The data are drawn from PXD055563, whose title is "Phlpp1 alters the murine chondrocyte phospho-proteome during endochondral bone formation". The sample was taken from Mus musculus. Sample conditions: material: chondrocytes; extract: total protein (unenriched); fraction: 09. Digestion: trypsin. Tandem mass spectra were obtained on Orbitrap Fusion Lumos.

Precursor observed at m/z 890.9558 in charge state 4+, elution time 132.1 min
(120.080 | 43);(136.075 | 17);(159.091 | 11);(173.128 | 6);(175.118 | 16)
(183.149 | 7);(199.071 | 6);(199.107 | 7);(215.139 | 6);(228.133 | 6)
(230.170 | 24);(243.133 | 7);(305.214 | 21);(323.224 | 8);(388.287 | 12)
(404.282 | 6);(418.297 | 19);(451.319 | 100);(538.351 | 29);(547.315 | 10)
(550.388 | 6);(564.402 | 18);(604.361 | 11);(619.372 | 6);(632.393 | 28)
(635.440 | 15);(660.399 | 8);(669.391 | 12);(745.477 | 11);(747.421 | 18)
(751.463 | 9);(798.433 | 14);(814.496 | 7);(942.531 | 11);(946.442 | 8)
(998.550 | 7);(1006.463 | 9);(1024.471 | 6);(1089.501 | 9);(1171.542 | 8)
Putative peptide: TAIAMGMAQALGPDTPFTAIAGSEIFSLEMSK(tmtpro) (60%) or another sequence or form (40%)
Measured neutral mass: 3559.794 Da
Annotated peaks:
ion	m/z
imm(F)	120.080
cleaved tag	305.214
y1+	451.319
y2+	538.351
y3+	669.391
y4+	798.433
b10+	946.442
y6+	998.550